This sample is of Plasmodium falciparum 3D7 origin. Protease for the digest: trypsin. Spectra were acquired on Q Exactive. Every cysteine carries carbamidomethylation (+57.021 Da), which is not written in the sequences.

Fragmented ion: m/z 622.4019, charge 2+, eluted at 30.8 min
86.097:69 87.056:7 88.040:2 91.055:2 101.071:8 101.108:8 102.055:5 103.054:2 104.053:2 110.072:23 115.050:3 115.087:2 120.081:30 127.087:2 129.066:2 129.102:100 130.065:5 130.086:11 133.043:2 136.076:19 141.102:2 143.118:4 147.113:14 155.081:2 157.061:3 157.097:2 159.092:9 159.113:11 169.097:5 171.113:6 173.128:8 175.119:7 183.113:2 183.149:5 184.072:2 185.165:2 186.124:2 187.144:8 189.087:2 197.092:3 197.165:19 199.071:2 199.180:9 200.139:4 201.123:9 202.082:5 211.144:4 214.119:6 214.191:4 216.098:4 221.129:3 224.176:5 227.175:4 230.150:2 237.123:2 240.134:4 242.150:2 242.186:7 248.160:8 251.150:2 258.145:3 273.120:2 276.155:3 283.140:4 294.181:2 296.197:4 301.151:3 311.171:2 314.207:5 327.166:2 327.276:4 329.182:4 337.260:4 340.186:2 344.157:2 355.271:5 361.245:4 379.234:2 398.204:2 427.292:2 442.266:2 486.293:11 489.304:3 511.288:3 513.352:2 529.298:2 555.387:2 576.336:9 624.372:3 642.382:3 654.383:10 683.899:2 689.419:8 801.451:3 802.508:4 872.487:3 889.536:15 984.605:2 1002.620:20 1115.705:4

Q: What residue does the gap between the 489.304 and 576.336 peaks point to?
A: The difference is 87.032, which corresponds to serine (S), residue mass 87.032.

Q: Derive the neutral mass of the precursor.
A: 1242.789 Da, from (m/z − 1.00728) × 2.

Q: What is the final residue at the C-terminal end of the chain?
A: K, that is, lysine.

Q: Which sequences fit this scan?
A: {"KIISIISQLTK": "confident"}

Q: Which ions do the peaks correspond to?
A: 86.097: imm. L/I, 101.071: imm. Q, 101.108: a1, 129.102: y1-H2O, 130.086: y1-NH3, 147.113: y1, 214.191: a2, 224.176: b2-H2O, 230.150: y2-H2O, 242.186: b2, 248.160: y2, 296.197: internal IIS-H2O, 311.171: internal ISQ-H2O, 314.207: internal IIS, 327.276: a3, 329.182: internal ISQ, 337.260: b3-H2O, 355.271: b3, 361.245: y3, 427.292: internal IISI, 442.266: internal IISQ, 489.304: y4, 555.387: b5, 576.336: y5, 689.419: y6, 802.508: y7, 889.536: y8, 984.605: y9-H2O, 1002.620: y9, 1115.705: y10